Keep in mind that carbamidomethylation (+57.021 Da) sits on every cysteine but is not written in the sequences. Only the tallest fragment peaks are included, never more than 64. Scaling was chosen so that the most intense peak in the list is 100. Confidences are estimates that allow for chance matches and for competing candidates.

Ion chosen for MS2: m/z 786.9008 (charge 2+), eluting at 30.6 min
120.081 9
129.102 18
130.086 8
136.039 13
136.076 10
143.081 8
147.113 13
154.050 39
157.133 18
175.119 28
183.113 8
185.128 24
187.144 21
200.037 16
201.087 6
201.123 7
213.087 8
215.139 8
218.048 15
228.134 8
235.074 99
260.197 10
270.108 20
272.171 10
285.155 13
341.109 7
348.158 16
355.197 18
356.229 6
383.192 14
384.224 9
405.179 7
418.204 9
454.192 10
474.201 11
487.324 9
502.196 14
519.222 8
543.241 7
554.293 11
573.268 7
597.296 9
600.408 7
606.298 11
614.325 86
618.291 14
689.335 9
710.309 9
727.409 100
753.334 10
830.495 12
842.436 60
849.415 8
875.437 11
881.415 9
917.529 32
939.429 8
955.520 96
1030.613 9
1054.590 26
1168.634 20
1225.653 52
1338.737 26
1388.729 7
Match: SM(+15.99)IGNVLDLPVNER
Conf.: probable
Theoretical neutral mass: 1571.7977 Da
Precursor mass error: -6.8 ppm
Share of listed intensity explained: 57%
Bond coverage: 10 of 13
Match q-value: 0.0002
Protein: Dihydropteroate synthase (Cthe_2581, A3DIK2)
Protein positions: 340-353
Order not fixed by the main ion series: S1-M2, P10-V11, N12-E13
Annotated peaks: 175.119 y1 | 418.204 y3 | 614.325 y5 | 727.409 y6 | 842.436 y7 | 955.520 y8 | 1054.590 y9 | 1168.634 y10 | 1225.653 y11 | 1338.737 y12 | 235.074 b2 | 348.158 b3 | 405.179 b4 | 519.222 b5 | 618.291 b6 | 597.296 y5-17 | 502.196 b5-17 | 554.293 b6-64 | 285.155 IGN internal | 384.224 IGNV internal

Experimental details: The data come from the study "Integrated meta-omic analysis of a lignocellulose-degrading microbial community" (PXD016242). Recorded for this sample: organism: SEM1b microbial consortium (Ruminiclostridium thermocellum, Coprothermobacter proteolyticus, Methanothermobacter thermautotrophicus and others); material: cells from culture; medium: spruce cellulose medium; time: 13 h. Peptides were generated by digestion with trypsin. For these measurements the instrument was Q Exactive and fragmentation was done by HCD.